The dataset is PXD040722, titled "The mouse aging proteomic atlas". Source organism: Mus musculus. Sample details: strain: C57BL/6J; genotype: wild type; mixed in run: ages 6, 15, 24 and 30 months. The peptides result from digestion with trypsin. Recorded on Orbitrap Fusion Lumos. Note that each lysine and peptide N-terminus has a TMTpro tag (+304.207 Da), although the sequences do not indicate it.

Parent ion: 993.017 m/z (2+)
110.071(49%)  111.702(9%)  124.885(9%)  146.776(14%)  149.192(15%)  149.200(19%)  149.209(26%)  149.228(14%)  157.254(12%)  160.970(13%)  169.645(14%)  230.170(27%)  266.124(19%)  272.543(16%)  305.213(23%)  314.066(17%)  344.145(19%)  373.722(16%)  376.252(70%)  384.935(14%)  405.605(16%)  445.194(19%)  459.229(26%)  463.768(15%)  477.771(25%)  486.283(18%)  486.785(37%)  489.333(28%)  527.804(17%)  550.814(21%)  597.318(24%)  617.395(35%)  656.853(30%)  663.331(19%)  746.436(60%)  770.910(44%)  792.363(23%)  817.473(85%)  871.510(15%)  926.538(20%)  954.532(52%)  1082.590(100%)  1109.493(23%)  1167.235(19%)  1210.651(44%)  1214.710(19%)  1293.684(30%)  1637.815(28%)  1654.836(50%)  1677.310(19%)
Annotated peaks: b7+ 1082.590, b5+ 817.473, b1+ 376.252, b4+ 746.436, b6+ 954.532, b12+ 1654.836, immonium H 110.071, b8+ 1210.651, b3+ 617.395, b9-H2O+ 1293.684, b2+ 489.333, b12-NH3+ 1637.815, b8-NH3++ 597.318, whole tag 305.213, a6+ 926.538, internal HQ 266.124, internal TLDD 445.194, internal LDD 344.145
Proposed sequence: ALQEAHQQTLDDLQA [near certain, 99%]
Elemental formula: C78[13C]7H138N22[15N]2O30
Calculated monoisotopic mass: 1984.0186 Da